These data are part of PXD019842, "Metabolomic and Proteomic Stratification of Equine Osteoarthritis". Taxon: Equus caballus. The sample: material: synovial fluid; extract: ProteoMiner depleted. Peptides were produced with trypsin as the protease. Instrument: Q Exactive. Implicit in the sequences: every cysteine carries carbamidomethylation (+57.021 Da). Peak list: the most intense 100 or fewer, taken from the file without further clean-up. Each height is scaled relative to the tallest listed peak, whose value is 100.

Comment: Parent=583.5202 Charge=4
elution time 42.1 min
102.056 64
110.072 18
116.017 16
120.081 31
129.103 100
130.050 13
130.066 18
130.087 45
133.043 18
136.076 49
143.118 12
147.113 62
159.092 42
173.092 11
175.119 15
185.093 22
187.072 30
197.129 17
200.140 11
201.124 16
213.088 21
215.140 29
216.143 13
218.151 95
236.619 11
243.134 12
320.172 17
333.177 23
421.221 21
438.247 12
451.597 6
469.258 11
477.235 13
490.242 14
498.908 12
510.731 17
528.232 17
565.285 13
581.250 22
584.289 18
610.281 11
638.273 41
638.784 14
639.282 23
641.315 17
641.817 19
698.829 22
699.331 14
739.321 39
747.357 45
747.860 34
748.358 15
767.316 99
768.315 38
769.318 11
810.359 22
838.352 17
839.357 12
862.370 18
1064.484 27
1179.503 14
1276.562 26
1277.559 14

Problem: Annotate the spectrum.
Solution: 147.113 [y1], 218.151 [y2], 333.177 [y3], 641.315 [y10^2], 698.829 [y11^2], 747.357 [y12^2], 320.172 [b2], 421.221 [b3], 581.250 [b4], 638.273 [b5], 767.316 [b6], 838.352 [b7], 129.103 [y1-18], 130.087 [y1-17], 200.140 [y2-18], 201.124 [y2-17], 610.281 [a5], 739.321 [a6], 810.359 [a7], 185.093 [internal-PD-28], 187.072 [internal-GE], 213.088 [internal-PD], 102.056 [imm(E)], 133.043 [imm(C(cam))], 136.076 [imm(Y)], 159.092 [imm(W)], 639.282 [b5 13C], 641.817 [y10^2 13C], 699.331 [y11^2 13C], 747.860 [y12^2 13C], 748.358 [y12^2 13C2], 768.315 [b6 13C], 769.318 [b6 13C2], 839.357 [b7 13C]

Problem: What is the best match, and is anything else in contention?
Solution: RYTCGEAPDYDRSQWLDAK
Probability: 99%
Could also be: none

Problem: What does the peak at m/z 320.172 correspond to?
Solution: Assignment for m/z 320.172: b2, i.e. the first 2 residues (RY), charge 1+.

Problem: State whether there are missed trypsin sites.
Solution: 2, namely after R1 and R12.